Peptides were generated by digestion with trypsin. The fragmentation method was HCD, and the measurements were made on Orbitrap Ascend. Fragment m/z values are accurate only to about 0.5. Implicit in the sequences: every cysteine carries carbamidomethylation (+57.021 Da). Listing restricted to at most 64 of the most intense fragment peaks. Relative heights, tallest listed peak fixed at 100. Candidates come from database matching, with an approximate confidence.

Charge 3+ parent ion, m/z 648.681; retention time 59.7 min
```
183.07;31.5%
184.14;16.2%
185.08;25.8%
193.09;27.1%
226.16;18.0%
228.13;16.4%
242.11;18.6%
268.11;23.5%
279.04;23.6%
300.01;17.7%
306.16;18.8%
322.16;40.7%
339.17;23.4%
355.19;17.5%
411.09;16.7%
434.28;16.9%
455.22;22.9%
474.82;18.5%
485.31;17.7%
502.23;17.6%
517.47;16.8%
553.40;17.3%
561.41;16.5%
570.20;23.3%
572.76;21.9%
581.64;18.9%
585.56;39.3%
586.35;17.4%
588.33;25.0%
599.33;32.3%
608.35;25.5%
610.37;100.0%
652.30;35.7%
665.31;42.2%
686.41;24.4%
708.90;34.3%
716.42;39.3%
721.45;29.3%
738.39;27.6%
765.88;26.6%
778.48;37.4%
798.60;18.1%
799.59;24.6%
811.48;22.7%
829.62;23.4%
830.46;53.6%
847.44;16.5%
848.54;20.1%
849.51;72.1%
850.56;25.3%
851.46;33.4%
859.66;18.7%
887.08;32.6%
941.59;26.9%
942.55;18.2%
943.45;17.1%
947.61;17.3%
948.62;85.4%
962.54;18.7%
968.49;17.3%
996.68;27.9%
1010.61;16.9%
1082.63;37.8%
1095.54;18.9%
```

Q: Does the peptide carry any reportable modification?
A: Modified: yes (a heavy SILAC label on R17).

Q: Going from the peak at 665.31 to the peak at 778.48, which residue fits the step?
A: Gap: 113.17 | Match: leucine or isoleucine (L/I) | Residue mass: 113.08

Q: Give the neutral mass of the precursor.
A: The expression (m/z − 1.00728) × 3 evaluates to 1943.021 Da.

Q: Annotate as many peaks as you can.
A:
  185.08 y1
  339.17 a3
  474.82 y8^2
  608.35 b5
  610.37 y5
  665.31 b6
  716.42 b13^2
  738.39 y6
  778.48 b7
  849.51 b8
  850.56 b8 iso1
  851.46 y7
  948.62 y8
  996.68 b9
  1095.54 y9

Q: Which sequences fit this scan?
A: HQTLQGLAFPLQPEAQR(+10)
Chance of being right: 0.99
Other candidates: none

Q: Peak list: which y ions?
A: y1, y5, y6, y7, y8 and y9.

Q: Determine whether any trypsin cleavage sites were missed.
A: Zero.

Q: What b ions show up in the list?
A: b5, b6, b7, b8, b9 and b13.